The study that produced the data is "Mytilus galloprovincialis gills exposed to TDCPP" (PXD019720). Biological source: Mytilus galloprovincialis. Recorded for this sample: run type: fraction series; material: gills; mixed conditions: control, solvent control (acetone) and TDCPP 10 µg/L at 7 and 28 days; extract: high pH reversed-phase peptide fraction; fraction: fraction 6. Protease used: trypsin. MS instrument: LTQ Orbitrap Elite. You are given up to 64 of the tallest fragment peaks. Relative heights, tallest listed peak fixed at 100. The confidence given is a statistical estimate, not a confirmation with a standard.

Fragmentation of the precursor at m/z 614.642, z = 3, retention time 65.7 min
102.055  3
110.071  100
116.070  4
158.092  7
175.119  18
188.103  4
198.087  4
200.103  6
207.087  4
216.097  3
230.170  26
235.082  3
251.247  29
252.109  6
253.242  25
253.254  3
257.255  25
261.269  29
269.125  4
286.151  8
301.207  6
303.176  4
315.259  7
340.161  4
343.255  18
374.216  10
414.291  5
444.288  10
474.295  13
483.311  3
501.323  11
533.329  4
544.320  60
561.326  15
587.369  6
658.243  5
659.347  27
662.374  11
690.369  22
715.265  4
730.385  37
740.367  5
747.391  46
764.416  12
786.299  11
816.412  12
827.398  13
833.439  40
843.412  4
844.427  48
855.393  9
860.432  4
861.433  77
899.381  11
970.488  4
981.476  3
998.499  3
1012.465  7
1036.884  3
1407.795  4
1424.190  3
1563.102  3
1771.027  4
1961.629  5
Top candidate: (tmt)-LMSEGNHNADGIAQR 0.99
Monoisotopic mass: 1840.9053 Da; Intensity explained: 68%; Bond coverage: 13 of 14; Protein: Spectrin alpha (MGAL_10B045158, A0A8B6D810); Protein's organism: Mytilus galloprovincialis
Fragment annotation: 175.119 -> y1; 303.176 -> y2; 374.216 -> y3; 544.320 -> y5; 659.347 -> y6; 730.385 -> y7; 844.427 -> y8; 343.255 -> b1; 474.295 -> b2; 561.326 -> b3; 690.369 -> b4; 747.391 -> b5; 861.433 -> b6; 998.499 -> b7; 158.092 -> y1-17; 286.151 -> y2-17; 827.398 -> y8-17; 315.259 -> a1; 533.329 -> a3; 662.374 -> a4; 833.439 -> a6; 200.103 -> int AQ; 252.109 -> int NH; 102.055 -> Imm-E; 110.071 -> Imm-H; 230.170 -> cleaved tag